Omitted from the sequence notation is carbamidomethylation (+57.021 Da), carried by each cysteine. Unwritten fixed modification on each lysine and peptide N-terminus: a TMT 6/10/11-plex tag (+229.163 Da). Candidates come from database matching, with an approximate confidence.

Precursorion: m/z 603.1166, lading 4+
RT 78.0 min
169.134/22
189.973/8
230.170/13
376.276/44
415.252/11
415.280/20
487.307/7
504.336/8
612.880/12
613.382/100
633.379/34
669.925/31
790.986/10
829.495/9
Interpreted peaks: 376.276 = y1 | 504.336 = y2 | 633.379 = y3 | 829.495 = y5 | 415.252 = y5²⁺ | 415.280 = b3²⁺ | 613.382 = b7²⁺ | 669.925 = b8²⁺ | 790.986 = b10²⁺ | 487.307 = y2-NH3 | 230.170 = intact tag
Candidates, best first:
1. EIKPALDLLEPVEQK (confidence 99%)
Chemical formula: C102[13C]12H192N21[15N]3O31
Calculated monoisotopic mass: 2408.4499 Da
Mass error: -5.2 ppm
Matched intensity: 87%
Backbone bonds with an ion: 7 of 14
Observed mass: 2408.437 Da

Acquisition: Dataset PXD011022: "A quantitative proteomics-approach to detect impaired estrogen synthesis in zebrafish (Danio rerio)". The sample comes from Danio rerio. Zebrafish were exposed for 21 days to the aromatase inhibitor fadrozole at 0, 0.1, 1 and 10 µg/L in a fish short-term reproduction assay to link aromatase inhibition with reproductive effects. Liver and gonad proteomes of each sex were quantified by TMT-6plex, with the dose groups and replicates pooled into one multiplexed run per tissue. Conditions of this sample: material: testis; time: 21 days exposure. Digestion enzyme: trypsin. The peptides were measured on Q Exactive.